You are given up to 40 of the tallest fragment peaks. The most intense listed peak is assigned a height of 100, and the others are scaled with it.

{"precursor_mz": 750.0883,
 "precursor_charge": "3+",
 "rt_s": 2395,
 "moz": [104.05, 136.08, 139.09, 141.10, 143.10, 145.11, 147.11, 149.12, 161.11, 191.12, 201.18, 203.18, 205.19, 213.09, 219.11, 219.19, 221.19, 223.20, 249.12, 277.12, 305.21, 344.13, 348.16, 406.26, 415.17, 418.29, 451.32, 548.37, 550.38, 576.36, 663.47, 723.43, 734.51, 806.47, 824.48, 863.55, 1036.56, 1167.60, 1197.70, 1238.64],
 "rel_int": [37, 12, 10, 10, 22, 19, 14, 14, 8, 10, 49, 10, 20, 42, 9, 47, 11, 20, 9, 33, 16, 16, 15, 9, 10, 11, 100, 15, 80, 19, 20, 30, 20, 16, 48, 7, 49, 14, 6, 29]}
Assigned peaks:
451.32 → y1
550.38 → y2
663.47 → y3
734.51 → y4
863.55 → y5
406.26 → b1
576.36 → b3
723.43 → b4
824.48 → b5
1036.56 → b7
1167.60 → b8
1238.64 → b9
806.47 → b5-H2O
548.37 → a3
191.12 → AF-CO internal
213.09 → PD internal
219.11 → AF internal
249.12 → FT internal
277.12 → FE internal
344.13 → PDM internal
348.16 → AFE internal
415.17 → PDMA internal
104.05 → Imm-M
305.21 → whole tag
Proposed sequence: (+304.21)-TGLFTPDMAFEAIVK(+304.21) (secure, 99%)
Chemical formula: C90[13C]14H166N22[15N]2O28S; Error: -0.2 ppm; Explained intensity: 70%; Cleavages seen: 12 of 14; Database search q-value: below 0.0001; Residues the ladder does not order: G2-L3, P6-D7

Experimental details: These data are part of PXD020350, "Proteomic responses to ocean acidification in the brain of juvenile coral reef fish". Sampled organism(s): Acanthochromis polyacanthus. The sample was digested using trypsin. MS/MS acquired on Q Exactive HF.